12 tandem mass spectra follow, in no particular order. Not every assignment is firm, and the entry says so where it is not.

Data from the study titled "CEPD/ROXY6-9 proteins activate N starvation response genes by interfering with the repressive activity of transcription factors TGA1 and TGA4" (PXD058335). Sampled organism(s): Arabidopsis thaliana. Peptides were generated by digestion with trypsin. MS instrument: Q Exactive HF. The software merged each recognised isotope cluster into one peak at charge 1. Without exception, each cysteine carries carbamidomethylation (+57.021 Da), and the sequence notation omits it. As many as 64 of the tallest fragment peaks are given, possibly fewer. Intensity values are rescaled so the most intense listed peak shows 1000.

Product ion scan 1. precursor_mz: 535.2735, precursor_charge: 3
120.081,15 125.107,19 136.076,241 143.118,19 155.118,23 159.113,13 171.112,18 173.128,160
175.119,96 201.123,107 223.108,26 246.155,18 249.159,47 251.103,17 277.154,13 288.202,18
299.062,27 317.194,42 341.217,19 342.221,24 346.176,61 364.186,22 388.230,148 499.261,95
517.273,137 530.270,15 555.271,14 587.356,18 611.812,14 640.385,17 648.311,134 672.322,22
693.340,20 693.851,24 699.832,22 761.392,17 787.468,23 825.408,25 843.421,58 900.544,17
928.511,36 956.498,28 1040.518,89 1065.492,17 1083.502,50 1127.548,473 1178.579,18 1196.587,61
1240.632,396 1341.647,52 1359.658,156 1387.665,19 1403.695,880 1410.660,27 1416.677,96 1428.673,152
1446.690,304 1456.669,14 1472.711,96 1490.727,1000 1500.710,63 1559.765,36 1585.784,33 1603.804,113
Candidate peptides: unidentified

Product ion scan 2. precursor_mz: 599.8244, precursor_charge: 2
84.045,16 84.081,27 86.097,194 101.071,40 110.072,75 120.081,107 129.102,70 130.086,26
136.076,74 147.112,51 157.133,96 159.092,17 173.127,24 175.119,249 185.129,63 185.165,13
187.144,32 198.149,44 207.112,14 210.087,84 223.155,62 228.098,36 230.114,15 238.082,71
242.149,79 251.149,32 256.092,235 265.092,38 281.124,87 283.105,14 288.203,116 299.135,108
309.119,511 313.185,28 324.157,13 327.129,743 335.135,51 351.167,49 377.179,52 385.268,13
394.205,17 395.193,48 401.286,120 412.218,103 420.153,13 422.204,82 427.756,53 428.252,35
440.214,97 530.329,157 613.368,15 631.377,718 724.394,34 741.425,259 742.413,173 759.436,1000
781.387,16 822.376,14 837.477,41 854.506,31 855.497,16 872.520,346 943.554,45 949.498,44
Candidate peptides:
  N[Ammonia-loss]GTALQTELIR (70%)
Annotation: 84.05 is immonium E-H2O; 86.10 is immonium L/I; 101.07 is immonium Q; 157.13 is internal AL-CO; 175.12 is y1; 185.13 is internal AL; 228.10 is a3; 230.11 is internal QT; 238.08 is b3-H2O; 242.15 is internal LQ; 256.09 is b3; 288.20 is y2; 299.14 is a4; 309.12 is b4-H2O; 313.19 is internal ALQ; 327.13 is b4; 401.29 is y3; 412.22 is a5; 422.20 is b5-H2O; 427.76 is y7-H2O^2; 428.25 is y7-NH3^2; 440.21 is b5; 530.33 is y4; 613.37 is y5-H2O; 631.38 is y5; 741.43 is y6-H2O; 742.41 is y6-NH3; 759.44 is y6; 854.51 is y7-H2O; 855.50 is y7-NH3; 872.52 is y7; 943.55 is y8

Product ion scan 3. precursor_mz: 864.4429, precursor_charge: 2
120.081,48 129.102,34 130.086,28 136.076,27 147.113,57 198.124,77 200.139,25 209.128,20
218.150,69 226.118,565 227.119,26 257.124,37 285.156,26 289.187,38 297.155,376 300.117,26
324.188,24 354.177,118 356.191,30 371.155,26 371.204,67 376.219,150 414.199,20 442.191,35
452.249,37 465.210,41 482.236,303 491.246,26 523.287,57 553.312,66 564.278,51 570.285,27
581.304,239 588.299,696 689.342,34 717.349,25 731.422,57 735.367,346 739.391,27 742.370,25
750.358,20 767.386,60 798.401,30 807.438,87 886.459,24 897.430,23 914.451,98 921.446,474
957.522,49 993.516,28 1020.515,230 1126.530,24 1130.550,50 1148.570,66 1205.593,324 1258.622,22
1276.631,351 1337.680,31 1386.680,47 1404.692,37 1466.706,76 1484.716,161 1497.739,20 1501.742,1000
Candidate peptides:
  [Formyl]-VVPQAGQVWFPDSAAK (90%)
Mass error: +2.0 ppm
Explained intensity: 87%
Backbone bonds with an ion: 14 of 15
Annotation: 120.08 is immonium F; 129.10 is y1-H2O; 130.09 is y1-NH3; 147.11 is y1; 198.12 is internal PQ-CO; 200.14 is y2-H2O; 209.13 is b2-H2O; 218.15 is y2; 226.12 is internal PQ; 257.12 is internal QAG; 285.16 is internal GQV; 289.19 is y3; 297.16 is internal PQA; 300.12 is internal PDS; 324.19 is b3; 354.18 is internal PQAG; 356.19 is internal AGQV; 371.16 is internal PDSA; 376.22 is y4; 442.19 is internal PDSAA; 452.25 is b4; 482.24 is internal PQAGQ; 491.25 is y5; 523.29 is b5; 570.29 is y6-H2O; 581.30 is internal PQAGQV; 588.30 is y6; 735.37 is y7; 742.37 is y14-H2O^2; 807.44 is b8; 921.45 is y8; 993.52 is b9; 1020.52 is y9; 1148.57 is y10; 1205.59 is y11; 1258.62 is y12-H2O; 1276.63 is y12; 1386.68 is y13-H2O; 1404.69 is y13; 1484.72 is y14-NH3; 1501.74 is y14

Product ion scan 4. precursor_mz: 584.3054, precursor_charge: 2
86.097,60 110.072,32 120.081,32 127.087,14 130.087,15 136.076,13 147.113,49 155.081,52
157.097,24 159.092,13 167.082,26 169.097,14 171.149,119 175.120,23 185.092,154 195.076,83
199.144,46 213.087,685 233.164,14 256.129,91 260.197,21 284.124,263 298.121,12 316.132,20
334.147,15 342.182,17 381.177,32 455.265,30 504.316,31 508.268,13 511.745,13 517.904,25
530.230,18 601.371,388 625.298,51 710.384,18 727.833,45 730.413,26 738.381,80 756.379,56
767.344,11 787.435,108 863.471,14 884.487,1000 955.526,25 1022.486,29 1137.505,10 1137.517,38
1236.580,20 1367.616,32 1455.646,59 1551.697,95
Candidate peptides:
  [Formyl]-SPAPGEPPFIK (75%)
  S[Formyl]PAPGEPPFIK (15%)
The site of the modification is ambiguous.
Annotation (best match): 86.10 is immonium L/I; 120.08 is immonium F; 127.09 is internal PG-CO; 130.09 is y1-NH3; 147.11 is y1; 155.08 is internal PG; 169.10 is internal PA; 185.09 is a2; 195.08 is b2-H2O; 213.09 is b2; 256.13 is a3; 260.20 is y2; 284.12 is b3; 342.18 is internal PPF; 381.18 is b4; 455.27 is internal PPFI; 504.32 is y4; 601.37 is y5; 625.30 is internal PGEPPF; 730.41 is y6; 787.44 is y7; 884.49 is y8; 955.53 is y9

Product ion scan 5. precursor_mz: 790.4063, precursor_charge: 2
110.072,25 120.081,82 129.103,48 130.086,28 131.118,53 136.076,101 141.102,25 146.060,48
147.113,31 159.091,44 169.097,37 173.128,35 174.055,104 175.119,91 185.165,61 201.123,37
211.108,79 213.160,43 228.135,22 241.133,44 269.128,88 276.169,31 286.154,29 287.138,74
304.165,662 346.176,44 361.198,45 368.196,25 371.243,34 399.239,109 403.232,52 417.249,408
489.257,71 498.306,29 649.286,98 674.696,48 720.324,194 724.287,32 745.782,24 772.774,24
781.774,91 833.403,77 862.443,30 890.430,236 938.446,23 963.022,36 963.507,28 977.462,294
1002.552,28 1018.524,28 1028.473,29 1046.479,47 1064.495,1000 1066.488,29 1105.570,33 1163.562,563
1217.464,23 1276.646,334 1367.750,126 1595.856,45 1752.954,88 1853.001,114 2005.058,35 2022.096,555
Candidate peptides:
  LW[Trp->Kynurenin]LVSSGLACGAWR (90%)
Mass error: +0.2 ppm
Explained intensity: 64%
Backbone bonds with an ion: 11 of 13
Annotation: 159.09 is immonium W; 175.12 is y1; 185.17 is internal LV-CO; 213.16 is internal LV; 276.17 is a2; 286.15 is b2-H2O; 304.17 is b2; 361.20 is y2; 399.24 is b3-H2O; 403.23 is internal W[Trp->Kynurenin]LV; 417.25 is b3; 489.26 is y4; 498.31 is b4-H2O; 649.29 is y5; 720.32 is y6; 833.40 is y7; 890.43 is y8; 977.46 is y9; 1046.48 is y10-H2O; 1064.50 is y10; 1163.56 is y11; 1276.65 is y12

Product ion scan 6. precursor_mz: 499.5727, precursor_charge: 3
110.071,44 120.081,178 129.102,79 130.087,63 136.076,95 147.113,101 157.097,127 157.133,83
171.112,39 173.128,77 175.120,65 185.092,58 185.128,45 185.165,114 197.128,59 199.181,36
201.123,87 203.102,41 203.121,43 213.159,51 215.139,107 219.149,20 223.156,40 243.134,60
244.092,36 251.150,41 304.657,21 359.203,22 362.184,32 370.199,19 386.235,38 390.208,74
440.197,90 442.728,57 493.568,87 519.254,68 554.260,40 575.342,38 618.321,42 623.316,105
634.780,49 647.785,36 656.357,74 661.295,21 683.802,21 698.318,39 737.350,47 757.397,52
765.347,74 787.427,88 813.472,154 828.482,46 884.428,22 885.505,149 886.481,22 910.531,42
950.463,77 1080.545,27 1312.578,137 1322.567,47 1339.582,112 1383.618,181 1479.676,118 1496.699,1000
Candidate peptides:
  LASINVENVETNR and a calcium ion in place of two protons (+37.947 Da), position not fixed by the fragments (90%)
Annotation: 157.13 is a2; 175.12 is y1; 185.13 is b2; 390.21 is y3; 493.57 is precursor-H2O^3; 519.25 is y4; 618.32 is y5; 647.79 is y11-H2O^2; 683.80 is y12-NH3^2; 737.35 is a7; 765.35 is b7; 1312.58 is y11; 1383.62 is y12; 1496.70 is precursor

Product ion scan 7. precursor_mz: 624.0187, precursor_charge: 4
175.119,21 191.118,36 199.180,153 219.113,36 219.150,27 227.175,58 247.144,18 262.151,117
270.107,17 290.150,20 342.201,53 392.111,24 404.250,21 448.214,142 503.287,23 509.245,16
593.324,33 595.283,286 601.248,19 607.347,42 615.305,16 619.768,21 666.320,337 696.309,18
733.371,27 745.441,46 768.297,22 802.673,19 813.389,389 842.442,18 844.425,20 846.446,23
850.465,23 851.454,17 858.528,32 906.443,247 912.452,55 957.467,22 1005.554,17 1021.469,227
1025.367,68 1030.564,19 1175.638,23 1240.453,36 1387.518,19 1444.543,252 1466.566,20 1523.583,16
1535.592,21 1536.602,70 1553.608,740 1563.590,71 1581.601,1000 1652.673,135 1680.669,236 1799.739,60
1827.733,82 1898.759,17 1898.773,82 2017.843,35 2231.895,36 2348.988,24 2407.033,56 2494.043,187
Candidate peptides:
  SGGGIHEFSDSQFGHVFAFGESR with a calcium ion in place of two protons (+37.947 Da); the site is not settled (90%)
Annotation: 175.12 is y1; 191.12 is internal FA-CO; 219.11 is internal FA; 219.15 is internal VF-CO; 247.14 is internal VF; 262.15 is y2; 448.21 is y4; 509.25 is b6; 595.28 is y5; 619.77 is precursor-NH3^4; 666.32 is y6; 802.67 is y22^3; 813.39 is y7; 912.45 is y8; 1025.37 is b10; 1240.45 is b12; 1387.52 is b13; 1444.54 is b14; 1553.61 is a15; 1563.59 is b15-H2O; 1581.60 is b15; 1652.67 is a16; 1680.67 is b16; 1799.74 is a17; 1827.73 is b17; 1898.77 is b18; 2231.90 is b21; 2348.99 is y21

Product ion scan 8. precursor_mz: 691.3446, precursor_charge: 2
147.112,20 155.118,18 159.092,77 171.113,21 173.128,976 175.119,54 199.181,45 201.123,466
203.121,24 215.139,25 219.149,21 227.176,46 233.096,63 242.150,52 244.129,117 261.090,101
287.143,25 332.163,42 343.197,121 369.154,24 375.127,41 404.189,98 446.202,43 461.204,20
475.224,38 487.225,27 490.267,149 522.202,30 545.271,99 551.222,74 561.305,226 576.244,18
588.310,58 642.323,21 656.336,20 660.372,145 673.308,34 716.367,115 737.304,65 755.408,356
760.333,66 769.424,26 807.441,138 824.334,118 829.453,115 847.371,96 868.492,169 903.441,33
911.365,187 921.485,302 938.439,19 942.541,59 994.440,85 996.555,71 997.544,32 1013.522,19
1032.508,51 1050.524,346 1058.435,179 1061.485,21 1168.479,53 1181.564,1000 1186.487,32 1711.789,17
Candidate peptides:
  TVMENFVAFVD[Dehydrated]K (90%)
Mass error: -0.1 ppm
Explained intensity: 60%
Backbone bonds with an ion: 10 of 11
Species: Bos taurus
Annotation: 147.11 is y1; 171.11 is internal VA; 173.13 is a2; 201.12 is b2; 233.10 is internal ME-CO; 244.13 is y2; 261.09 is internal ME; 332.16 is b3; 343.20 is y3; 461.20 is b4; 490.27 is y4; 522.20 is internal MENF; 561.31 is y5; 660.37 is y6; 807.44 is y7; 921.49 is y8; 1032.51 is y9-H2O; 1050.52 is y9; 1181.56 is y10

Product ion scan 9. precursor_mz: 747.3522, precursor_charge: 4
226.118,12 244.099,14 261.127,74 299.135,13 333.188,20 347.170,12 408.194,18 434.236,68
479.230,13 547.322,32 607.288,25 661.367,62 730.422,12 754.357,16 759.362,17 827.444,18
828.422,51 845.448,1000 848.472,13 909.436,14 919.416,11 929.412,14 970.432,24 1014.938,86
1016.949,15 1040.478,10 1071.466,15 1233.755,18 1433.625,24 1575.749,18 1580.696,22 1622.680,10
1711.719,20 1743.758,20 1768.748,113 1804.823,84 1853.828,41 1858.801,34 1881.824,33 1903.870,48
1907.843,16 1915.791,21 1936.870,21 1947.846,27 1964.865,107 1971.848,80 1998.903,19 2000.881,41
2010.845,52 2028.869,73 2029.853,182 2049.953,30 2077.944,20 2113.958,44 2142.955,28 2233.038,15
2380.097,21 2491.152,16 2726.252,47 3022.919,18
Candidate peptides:
  LM[Oxidation]FAQFSELVNDFYNNGLPSNLTASR with a sodium ion in place of a proton (+21.982 Da); the site is not settled (90%)
Annotation: 261.13 is b2; 299.14 is internal PSN; 333.19 is y3; 347.17 is internal FAQ; 408.19 is b3; 434.24 is y4; 479.23 is b4; 547.32 is y5; 607.29 is b5; 661.37 is y6; 754.36 is b6; 827.44 is y8-H2O; 828.42 is y8-NH3; 845.45 is y8; 970.43 is b8; 1433.63 is b12; 1580.70 is b13; 1743.76 is b14; 1804.82 is y16; 1903.87 is y17; 1907.84 is b16-CH4SO; 1964.87 is b17-CH4SO; 1971.85 is b16; 2000.88 is a17; 2010.85 is b17-H2O; 2028.87 is b17; 2077.94 is b18-CH4SO; 2233.04 is y20; 2380.10 is y21; 2491.15 is y22-NH3; 2726.25 is y24

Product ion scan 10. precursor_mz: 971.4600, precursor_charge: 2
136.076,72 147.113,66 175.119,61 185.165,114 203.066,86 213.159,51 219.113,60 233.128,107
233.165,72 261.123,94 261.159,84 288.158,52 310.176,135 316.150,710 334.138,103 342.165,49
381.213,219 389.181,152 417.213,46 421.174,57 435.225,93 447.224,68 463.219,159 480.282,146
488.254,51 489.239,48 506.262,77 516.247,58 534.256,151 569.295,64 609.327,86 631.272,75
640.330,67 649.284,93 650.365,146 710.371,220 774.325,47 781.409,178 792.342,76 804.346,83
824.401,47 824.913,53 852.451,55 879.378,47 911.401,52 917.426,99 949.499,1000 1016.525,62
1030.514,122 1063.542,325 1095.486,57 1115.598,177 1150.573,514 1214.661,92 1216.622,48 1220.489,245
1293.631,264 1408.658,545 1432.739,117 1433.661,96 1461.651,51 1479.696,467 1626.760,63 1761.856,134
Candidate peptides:
  SDLFADE[Methyl]SNPAATEVAYK (90%)
Mass error: +2.6 ppm
Explained intensity: 72%
Backbone bonds with an ion: 16 of 17
Annotation: 136.08 is immonium Y; 147.11 is y1; 203.07 is b2; 219.11 is internal FA; 233.17 is internal LF-CO; 261.16 is internal LF; 288.16 is a3; 310.18 is y2; 316.15 is b3; 334.14 is internal FAD; 381.21 is y3; 435.23 is a4; 447.22 is internal DLFA; 463.22 is b4; 480.28 is y4; 506.26 is a5; 516.25 is b5-H2O; 534.26 is b5; 569.30 is internal PAATEV; 609.33 is y5; 631.27 is b6-H2O; 649.28 is b6; 710.37 is y6; 774.33 is b7-H2O; 781.41 is y7; 792.34 is b7; 852.45 is y8; 879.38 is b8; 949.50 is y9; 1063.54 is y10; 1150.57 is y11; 1293.63 is y12; 1408.66 is y13; 1479.70 is y14; 1626.76 is y15

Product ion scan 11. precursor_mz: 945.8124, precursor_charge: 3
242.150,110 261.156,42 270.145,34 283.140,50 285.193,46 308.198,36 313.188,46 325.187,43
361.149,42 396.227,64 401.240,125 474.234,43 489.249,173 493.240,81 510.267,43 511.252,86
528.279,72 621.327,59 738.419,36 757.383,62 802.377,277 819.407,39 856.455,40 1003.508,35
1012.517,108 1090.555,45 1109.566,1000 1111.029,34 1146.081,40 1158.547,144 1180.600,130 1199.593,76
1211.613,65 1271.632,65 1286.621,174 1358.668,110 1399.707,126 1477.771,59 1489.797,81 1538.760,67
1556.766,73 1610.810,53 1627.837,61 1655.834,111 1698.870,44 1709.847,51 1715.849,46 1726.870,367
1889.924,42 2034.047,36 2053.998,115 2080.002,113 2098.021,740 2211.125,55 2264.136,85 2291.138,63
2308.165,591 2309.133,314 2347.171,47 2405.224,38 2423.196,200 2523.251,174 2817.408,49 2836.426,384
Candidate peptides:
  IGAATNPIPVADISPTVAPPIPSEPMNK with a calcium ion in place of two protons (+37.947 Da); the site is not settled (90%)
Annotation: 242.15 is b3; 261.16 is y2; 285.19 is a4; 308.20 is internal PIP; 313.19 is b4; 325.19 is internal NPI; 396.23 is b5-H2O; 489.25 is y4; 510.27 is b6-H2O; 511.25 is b6-NH3; 528.28 is b6; 621.33 is internal PPIPSE; 738.42 is b8; 802.38 is y7; 1012.52 is y9; 1109.57 is y10; 1146.08 is y22-NH3^2; 1158.55 is b12; 1180.60 is y11; 1211.61 is y23^2; 1271.63 is b13; 1358.67 is b14; 1477.77 is y14; 1538.76 is b16-H2O; 1556.77 is b16; 1627.84 is a17; 1655.83 is b17; 1698.87 is a18; 1709.85 is b18-NH3; 1726.87 is b18; 2034.05 is b21; 2080.00 is y20-H2O; 2098.02 is y20; 2211.13 is y21; 2291.14 is y22-NH3; 2308.17 is y22; 2347.17 is b24; 2523.25 is y24

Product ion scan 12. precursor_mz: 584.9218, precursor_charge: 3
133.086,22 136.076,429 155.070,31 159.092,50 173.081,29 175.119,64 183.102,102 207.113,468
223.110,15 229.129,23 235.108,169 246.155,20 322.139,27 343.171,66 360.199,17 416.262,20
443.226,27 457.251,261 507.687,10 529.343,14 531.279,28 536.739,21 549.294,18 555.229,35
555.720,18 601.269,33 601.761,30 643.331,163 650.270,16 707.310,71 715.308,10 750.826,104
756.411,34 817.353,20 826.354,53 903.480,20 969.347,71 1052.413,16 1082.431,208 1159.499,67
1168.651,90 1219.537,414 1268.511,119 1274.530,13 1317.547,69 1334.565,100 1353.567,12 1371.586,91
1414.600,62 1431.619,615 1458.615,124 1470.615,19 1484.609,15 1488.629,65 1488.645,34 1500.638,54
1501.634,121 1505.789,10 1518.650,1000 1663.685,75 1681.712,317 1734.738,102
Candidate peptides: unknown